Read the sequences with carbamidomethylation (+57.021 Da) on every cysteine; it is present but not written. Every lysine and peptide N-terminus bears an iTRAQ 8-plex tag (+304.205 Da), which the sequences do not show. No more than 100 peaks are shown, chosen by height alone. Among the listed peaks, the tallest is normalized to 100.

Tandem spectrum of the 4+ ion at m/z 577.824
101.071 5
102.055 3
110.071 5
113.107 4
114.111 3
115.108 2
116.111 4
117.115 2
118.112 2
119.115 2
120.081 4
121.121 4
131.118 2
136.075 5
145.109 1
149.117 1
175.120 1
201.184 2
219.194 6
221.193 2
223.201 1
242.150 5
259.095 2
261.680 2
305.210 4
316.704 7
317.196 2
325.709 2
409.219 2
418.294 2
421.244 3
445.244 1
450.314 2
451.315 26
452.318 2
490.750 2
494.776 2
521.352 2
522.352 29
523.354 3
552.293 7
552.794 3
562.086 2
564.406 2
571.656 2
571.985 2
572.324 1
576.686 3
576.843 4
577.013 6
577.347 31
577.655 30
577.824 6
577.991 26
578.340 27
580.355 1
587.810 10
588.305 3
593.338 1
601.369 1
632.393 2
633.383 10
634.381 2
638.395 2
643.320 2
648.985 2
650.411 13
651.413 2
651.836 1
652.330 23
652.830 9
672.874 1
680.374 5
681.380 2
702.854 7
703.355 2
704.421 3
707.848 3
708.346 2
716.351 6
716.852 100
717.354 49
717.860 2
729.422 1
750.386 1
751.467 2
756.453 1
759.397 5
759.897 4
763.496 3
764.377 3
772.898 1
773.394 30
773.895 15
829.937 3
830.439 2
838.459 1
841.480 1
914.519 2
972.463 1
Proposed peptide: SALQHFDAEEILQAK
Probability correct: 99%
Modified residues: only the fixed ones
Molecular formula: C89[13C]14H166N26[15N]2O31
Explained intensity: 63%
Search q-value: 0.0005
From protein: Uncharacterized protein (PHATRDRAFT_48895, B7G8S0)
Residues: 355-369
Organism: Phaeodactylum tricornutum
Stretches of unproven order: S1-Q4
Fragment annotation: immonium Q 101.071, immonium E 102.055, immonium H 110.071, tag reporter 113.107, tag reporter 114.111, tag reporter 115.108, tag reporter 116.111, tag reporter 117.115, tag reporter 118.112, tag reporter 119.115, tag reporter 121.121, internal LQ 242.150, y2(2+) 261.680, intact tag 305.210, y3-NH3(2+) 317.196, y3(2+) 325.709, b5(2+) 421.244, y1 451.315, y1 13C 452.318, b6(2+) 494.776, y2 522.352, y2 13C 523.354, b7(2+) 552.293, b7(2+) 13C 552.794, p(4+) 577.824, b8(2+) 587.810, y3-NH3 633.383, y3-NH3 13C 634.381, b9-H2O(2+) 643.320, y3 650.411, y3 13C 651.413, b9(2+) 652.330, b9(2+) 13C 652.830, b4 704.421, b10-H2O(2+) 707.848, b10-H2O(2+) 13C 708.346, b10(2+) 716.852, b10(2+) 13C 717.354, b10(2+) 13C2 717.860, y4 763.496, b11(2+) 773.394, b11(2+) 13C 773.895, b12(2+) 829.937, b12(2+) 13C 830.439, b5 841.480

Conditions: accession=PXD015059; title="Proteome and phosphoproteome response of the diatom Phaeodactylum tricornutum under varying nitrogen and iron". Taxon: Phaeodactylum tricornutum. Experimental condition: material: cells. The digestion used trypsin. Analysis was carried out on LTQ Orbitrap Velos.